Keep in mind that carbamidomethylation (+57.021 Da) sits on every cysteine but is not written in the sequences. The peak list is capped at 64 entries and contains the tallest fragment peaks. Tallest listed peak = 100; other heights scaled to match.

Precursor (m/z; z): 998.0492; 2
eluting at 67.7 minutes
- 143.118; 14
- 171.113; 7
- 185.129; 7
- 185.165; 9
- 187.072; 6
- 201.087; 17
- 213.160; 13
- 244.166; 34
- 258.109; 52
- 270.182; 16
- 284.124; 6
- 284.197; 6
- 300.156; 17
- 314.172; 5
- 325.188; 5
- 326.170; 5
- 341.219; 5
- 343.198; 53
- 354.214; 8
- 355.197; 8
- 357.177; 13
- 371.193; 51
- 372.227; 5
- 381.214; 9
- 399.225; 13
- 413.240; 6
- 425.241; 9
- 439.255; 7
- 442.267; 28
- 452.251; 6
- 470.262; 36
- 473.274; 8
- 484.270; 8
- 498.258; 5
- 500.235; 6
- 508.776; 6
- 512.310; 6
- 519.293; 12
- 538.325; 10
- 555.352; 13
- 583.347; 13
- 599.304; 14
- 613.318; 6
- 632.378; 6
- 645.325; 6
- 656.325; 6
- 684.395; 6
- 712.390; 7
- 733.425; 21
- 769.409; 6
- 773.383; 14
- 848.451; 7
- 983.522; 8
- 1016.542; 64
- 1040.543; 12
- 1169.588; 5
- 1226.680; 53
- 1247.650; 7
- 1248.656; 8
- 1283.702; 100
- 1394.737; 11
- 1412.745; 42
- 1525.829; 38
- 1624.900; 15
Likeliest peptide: AEGIVLEGPLPADTLFQPK
Confidence: confident
Mods: none
Elemental formula: C92H147N21O28
Intensity explained: 81%
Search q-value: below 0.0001
Protein: 4-hydroxythreonine-4-phosphate dehydrogenase (pdxA, A0A6L9JJT4)
Protein positions: 244-262
Species: Photorhabdus laumondii
Precursor neutral mass: 1994.084 Da
Peak labels: int GI-CO = 143.118 | int GI = 171.113 | int IV-CO = 185.165 | int EG = 187.072 | b2 = 201.087 | int IV = 213.160 | y2 = 244.166 | b3 = 258.109 | int GIV = 270.182 | int EGP = 284.124 | int EGI = 300.156 | a4 = 343.198 | y3-H2O = 354.214 | y3-NH3 = 355.197 | b4 = 371.193 | y3 = 372.227 | int EGIV = 399.225 | a5 = 442.267 | b5-H2O = 452.251 | b5 = 470.262 | int PADTL = 498.258 | y9^2+ = 508.776 | y4 = 519.293 | a6 = 555.352 | b6 = 583.347 | y5 = 632.378 | int PADTLF = 645.325 | a7 = 684.395 | b7 = 712.390 | y6 = 733.425 | b8 = 769.409 | y7 = 848.451 | y9 = 1016.542 | y11 = 1226.680 | y12 = 1283.702 | y13-H2O = 1394.737 | y13 = 1412.745 | y14 = 1525.829 | y15 = 1624.900

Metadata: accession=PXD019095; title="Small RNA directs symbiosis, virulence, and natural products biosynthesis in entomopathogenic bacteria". The sample analysed here came from Photorhabdus laumondii. Protein digestion was performed with trypsin. Tandem mass spectra were obtained on Q Exactive.